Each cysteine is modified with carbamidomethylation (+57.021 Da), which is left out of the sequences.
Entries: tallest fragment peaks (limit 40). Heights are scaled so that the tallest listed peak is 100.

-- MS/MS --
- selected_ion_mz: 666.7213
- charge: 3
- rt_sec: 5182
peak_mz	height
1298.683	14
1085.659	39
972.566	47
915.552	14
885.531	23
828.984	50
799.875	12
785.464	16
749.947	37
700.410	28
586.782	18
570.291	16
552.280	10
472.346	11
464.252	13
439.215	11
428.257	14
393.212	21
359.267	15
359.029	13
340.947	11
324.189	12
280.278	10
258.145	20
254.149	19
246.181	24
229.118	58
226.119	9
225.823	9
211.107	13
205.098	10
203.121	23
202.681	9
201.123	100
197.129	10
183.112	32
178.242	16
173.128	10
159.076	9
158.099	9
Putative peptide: EVISAVADKLGSGEGLIIVK - confident
Modifications: none; Error: +0.6 ppm; Share of listed intensity explained: 61%; Bond coverage: 11 of 19; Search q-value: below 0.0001; Protein: Rap guanine nucleotide exchange factor 4 (Rapgef4, Q9EQZ6); Location: 694-713; Taxon: Mus musculus; Order not fixed by the main ion series: E1-V2, A7-K9, S12-L16, V19-K20
Peak labels:
159.076: internal SA
201.123: a2+
211.107: b2-H2O+
229.118: b2+
246.181: y2+
258.145: internal SAV
324.189: b3-H2O+
359.267: y3+
472.346: y4+
700.410: y14++
749.947: y15++
785.464: y16++
828.984: y17++
885.531: y18++
915.552: y9+
972.566: y10+
1085.659: y11+

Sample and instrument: The sample was prepared from Mus musculus. The sample: strain: C57; material: sensorimotor cortex homogenate; treatment: alpha-synuclein preformed fibrils; time: 3 months post-injection; extract: phosphopeptide enrichment (PolyMAC). Digestion enzyme: trypsin. Fragmentation was carried out by HCD, with Orbitrap Fusion Lumos as the instrument.